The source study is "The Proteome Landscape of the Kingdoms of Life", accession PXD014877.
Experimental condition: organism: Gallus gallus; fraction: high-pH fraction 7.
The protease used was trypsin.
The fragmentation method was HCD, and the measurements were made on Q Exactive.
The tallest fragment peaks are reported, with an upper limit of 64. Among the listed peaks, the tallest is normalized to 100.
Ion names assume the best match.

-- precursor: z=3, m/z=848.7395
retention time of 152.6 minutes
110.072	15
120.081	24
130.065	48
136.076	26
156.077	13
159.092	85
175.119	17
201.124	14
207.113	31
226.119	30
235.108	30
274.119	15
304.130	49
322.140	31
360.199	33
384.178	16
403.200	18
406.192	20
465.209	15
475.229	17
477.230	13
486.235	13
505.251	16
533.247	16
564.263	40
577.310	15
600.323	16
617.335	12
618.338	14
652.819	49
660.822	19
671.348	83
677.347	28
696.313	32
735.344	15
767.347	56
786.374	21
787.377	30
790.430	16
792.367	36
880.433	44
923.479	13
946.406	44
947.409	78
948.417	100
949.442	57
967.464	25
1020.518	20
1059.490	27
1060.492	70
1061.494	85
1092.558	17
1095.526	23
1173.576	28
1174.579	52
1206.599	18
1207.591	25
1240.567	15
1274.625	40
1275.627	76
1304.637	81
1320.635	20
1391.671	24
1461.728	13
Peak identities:
110.072	immonium H
136.076	immonium Y
159.092	immonium W
274.119	y6-NH3++
384.178	b8++
406.192	y4
475.229	b10-H2O++
477.230	y5
505.251	a6
533.247	b6
564.263	y6
652.819	y13++
677.347	y7
696.313	b7
767.347	b8
790.430	y8
880.433	b9
967.464	b10
1061.494	b21-NH3++
1092.558	y11
1207.591	y12
1240.567	b12
1304.637	y13
1391.671	y14
Peptide call: AHD(-h2o)GGIYAISWSPDSSQLLSASGDK
Certainty: likely, 80%
Also possible: none
Observed mass: 2543.197 Da